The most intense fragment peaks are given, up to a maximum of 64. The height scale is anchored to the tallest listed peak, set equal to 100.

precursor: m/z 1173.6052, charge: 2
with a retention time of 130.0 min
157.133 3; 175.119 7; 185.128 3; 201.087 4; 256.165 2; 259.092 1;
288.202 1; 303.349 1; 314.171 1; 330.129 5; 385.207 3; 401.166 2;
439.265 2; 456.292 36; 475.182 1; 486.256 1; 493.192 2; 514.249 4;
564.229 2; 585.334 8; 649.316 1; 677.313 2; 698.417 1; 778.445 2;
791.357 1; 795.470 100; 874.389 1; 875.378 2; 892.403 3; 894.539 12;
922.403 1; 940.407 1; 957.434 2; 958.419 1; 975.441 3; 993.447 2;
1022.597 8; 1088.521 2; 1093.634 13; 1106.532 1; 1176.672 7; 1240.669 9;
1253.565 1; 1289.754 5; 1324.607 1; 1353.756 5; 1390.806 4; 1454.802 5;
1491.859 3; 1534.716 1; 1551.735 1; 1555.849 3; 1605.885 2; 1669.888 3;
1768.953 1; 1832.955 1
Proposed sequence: AIAEEYNTTLM[Oxidation]AQVPIEPAIR
Confidence in the match: firm
Elemental formula: C103H168N26O34S | Monoisotopic mass: 2345.1937 Da | Precursor mass error: +0.9 ppm | Share of listed intensity explained: 95% | Bonds covered: 18 of 20 | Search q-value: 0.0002 | Measured neutral mass: 2345.196 Da | Residues the ladder does not order: A1-I2, P18-A19
Annotated peaks:
y7: 795.470
y4: 456.292
y10: 1093.634
y8: 894.539
y11: 1240.669
y5: 585.334
y9: 1022.597
y11-CH4SO: 1176.672
y1: 175.119
internal AEE: 330.129
y13: 1454.802
y12: 1353.756
y12-CH4SO: 1289.754
y13-CH4SO: 1390.806
b5: 514.249
internal AE: 201.087
y14: 1555.849
b2: 185.128
y15: 1669.888
b4: 385.207
a2: 157.133
b8: 892.403
b9-H2O: 975.441
y4-NH3: 439.265
y15-CH4SO: 1605.885
b6: 677.313
b3: 256.165
b10-H2O: 1088.521
internal AEEY: 493.192
b9: 993.447
y7-NH3: 778.445
b8-NH3: 875.378
b7: 791.357
y16: 1832.955
b8-H2O: 874.389
y6: 698.417
y2: 288.202
internal EE: 259.092
a6: 649.316
y16-CH4SO: 1768.953
b10: 1106.532
a5: 486.256
b14-NH3: 1534.716
internal IAE: 314.171
b12: 1324.607
b11: 1253.565
b14: 1551.735

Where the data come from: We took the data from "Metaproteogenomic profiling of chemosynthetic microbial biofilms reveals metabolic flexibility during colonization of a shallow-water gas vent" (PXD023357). Sample conditions: organism: microbial mat metagenome (Epsilon- and Gammaproteobacteria); material: filamentous microbial biofilm; setting: shallow-water marine gas vent, about 3 m depth; extract: total protein, Laemmli buffer and urea, in-gel trypsin digest; method: label-free nanoLC-MS/MS, C18, Q Exactive HF, data-dependent acquisition. The peptides result from digestion with trypsin.